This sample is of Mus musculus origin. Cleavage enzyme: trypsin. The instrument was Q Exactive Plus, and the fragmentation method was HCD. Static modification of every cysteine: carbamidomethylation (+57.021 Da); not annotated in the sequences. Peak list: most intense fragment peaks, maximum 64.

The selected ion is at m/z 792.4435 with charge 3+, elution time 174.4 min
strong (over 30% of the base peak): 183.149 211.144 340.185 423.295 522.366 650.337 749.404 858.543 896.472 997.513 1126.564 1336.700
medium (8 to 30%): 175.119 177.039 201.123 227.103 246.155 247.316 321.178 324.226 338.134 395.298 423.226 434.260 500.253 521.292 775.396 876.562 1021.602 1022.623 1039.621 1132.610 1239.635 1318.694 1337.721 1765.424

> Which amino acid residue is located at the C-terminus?
Residue: lysine (K).

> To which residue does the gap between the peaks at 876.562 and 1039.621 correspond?
With a residue mass of 163.063, tyrosine (Y) matches the gap of 163.059.

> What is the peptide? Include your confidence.
  VPLLVPGLSYPLETFVESLSSK (confidence 99%)

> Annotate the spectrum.
b4+ at 423.30; b5+ at 522.37; y7+ at 749.40; y10+ at 1126.56; y6+ at 650.34; internal PL at 211.14; internal PL-CO at 183.15; y9+ at 997.51; y8+ at 896.47; y12+ at 1336.70; b9-H2O+ at 858.54; internal PLE at 340.19; b10+ at 1039.62; internal LS at 201.12; y3+ at 321.18; b9+ at 876.56; b10-H2O+ at 1021.60; y12-H2O+ at 1318.69; internal PLL at 324.23; y5+ at 521.29; y11+ at 1239.64; y4+ at 434.26

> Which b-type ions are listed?
b4, b5, b9 and b10.

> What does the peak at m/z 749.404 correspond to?
At m/z 749.404: y7+, corresponding to the last 7 residues (VESLSSK), charge 1+.

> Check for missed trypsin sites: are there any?
None present.

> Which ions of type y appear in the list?
y3, y4, y5, y6, y7, y8, y9, y10, y11 and y12.